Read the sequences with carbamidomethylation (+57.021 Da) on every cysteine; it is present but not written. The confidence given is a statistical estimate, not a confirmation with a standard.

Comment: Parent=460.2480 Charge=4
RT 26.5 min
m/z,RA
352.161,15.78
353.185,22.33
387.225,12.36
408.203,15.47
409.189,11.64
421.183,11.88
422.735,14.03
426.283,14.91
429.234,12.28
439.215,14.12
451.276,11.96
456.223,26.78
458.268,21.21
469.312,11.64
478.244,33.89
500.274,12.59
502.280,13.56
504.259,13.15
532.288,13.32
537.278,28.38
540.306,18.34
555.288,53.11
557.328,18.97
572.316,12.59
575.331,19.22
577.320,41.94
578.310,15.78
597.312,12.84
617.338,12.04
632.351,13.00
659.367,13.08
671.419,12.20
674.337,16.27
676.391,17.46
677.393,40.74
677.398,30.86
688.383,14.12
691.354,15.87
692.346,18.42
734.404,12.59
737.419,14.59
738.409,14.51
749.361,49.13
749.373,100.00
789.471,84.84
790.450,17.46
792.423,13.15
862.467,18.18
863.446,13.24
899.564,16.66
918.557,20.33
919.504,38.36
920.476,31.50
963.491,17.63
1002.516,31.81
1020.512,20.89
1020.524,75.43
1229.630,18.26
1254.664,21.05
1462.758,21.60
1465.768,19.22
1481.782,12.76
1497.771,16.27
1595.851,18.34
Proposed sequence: N(deam)KPHLNIGTIGHVDHGK
Match confidence: medium, 80%
Could also be: NKPHLN(deam)IGTIGHVDHGK [very low, 5%]
From protein: Elongation factor Tu (tuf, A0A3M7TJ53); Location: 9-25; Taxon: Chryseobacterium nematophagum; Observed mass: 1836.963 Da
Interpreted peaks (top candidate):
- y4, 456.223
- y5, 555.288
- y6, 692.346
- y7, 749.373
- y8, 862.467
- y9, 963.491
- y10, 1020.524
- y15(3+), 532.288
- b4, 478.244
- b6(2+), 353.185
- b14, 1497.771
- y5-H2O, 537.278
- y6-H2O, 674.337
- y10-H2O, 1002.516
- y12-H2O, 1229.630
- b8-H2O(2+), 429.234
- int HVD, 352.161
- int PHLNI, 575.331
- int PHLNIG, 632.351

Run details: Source species: Chryseobacterium nematophagum. The peptides result from digestion with trypsin. Spectrometer: timsTOF HT.